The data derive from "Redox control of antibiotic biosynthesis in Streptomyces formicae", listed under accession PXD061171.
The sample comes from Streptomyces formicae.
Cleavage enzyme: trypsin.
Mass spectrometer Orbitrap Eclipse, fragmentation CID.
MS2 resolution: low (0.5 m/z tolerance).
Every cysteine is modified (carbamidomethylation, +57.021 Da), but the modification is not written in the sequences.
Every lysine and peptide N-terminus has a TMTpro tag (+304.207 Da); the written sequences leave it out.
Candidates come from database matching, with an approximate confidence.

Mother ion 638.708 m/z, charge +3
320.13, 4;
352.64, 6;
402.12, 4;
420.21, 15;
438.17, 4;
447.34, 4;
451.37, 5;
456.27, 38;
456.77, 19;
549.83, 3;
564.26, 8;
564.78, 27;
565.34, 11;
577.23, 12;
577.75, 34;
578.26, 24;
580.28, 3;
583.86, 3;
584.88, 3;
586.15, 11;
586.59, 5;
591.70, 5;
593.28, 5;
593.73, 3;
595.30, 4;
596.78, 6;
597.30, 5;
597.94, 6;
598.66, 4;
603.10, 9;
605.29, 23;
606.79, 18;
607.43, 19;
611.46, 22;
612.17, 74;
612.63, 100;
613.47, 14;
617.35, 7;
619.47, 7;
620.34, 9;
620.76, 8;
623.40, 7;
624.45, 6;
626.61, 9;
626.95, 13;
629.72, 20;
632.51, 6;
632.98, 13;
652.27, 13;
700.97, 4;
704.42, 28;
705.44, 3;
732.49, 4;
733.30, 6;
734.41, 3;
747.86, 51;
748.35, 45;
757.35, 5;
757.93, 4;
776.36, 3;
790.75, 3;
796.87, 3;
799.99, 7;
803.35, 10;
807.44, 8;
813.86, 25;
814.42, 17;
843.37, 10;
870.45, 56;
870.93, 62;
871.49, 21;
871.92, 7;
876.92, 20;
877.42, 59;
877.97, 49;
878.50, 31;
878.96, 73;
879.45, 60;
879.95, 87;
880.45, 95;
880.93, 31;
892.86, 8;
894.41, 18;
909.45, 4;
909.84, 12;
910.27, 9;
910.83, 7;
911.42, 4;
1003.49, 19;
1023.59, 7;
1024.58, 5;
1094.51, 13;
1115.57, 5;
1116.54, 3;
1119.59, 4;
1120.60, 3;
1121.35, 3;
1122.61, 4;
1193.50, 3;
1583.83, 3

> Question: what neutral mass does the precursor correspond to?
1913.102 Da, where the mass equals 3 times (m/z − 1.00728).

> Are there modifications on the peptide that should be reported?
No, none to report.

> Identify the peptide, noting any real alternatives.
  DGQVVAESGRPLLLR: secure

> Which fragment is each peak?
ion	m/z
b1	420.21
y8++	456.27
b9-H2O++	565.34
a3	577.23
b3	605.29
y5	611.46
p-H2O+++	632.98
b10++	652.27
b11++	700.97
b4	704.42
b4 isotope	705.44
y14++	747.86
b12++	757.35
b5	803.35
b13++	813.86
b14++	870.93
b7	1003.49